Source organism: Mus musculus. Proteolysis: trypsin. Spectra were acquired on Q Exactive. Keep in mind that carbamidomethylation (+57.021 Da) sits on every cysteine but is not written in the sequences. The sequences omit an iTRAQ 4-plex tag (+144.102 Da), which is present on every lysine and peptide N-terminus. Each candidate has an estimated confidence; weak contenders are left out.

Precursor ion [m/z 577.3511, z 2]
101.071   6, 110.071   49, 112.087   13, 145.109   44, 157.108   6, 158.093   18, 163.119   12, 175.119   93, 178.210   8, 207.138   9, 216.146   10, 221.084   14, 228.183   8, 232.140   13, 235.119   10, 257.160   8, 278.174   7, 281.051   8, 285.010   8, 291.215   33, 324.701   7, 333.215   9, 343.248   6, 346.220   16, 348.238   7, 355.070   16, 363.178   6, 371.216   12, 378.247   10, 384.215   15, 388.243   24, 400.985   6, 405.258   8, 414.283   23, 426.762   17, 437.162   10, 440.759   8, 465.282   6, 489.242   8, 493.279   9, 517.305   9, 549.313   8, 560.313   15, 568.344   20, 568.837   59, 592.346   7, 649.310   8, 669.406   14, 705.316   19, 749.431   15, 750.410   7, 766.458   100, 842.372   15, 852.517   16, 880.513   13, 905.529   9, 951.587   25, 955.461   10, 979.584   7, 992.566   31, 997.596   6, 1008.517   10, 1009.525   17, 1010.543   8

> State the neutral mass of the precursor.
The m/z less the proton mass (1.00728), all multiplied by 2, is 1152.688 Da.

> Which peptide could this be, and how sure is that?
* SRPPQGLVR: near certain

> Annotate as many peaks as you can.
mz,ion
175.119,y1 +R
669.406,y6
766.458,y7 +P
232.140,b1 +S
388.243,b2 +R
384.215,b6 2+
880.513,b7 +L
440.759,b7 2+
979.584,b8 +V
157.108,y1-H2O
158.093,y1-NH3
257.160,y2-NH3
905.529,y8-NH3
371.216,b2-NH3
750.410,b6-NH3
852.517,a7
951.587,a8
568.344,precursor-H2O 2+
568.837,precursor-NH3 2+
493.279,internal PPQGL
592.346,internal PPQGLV
101.071,immonium Q
112.087,immonium R-NH3
145.109,whole tag

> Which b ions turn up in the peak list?
b1, b2, b6, b7 and b8.

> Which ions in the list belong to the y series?
y1, y6 and y7.

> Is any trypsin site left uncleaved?
Zero.

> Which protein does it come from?
Mannosyl-oligosaccharide glucosidase (Mogs, Q80UM7), residues 663 to 671.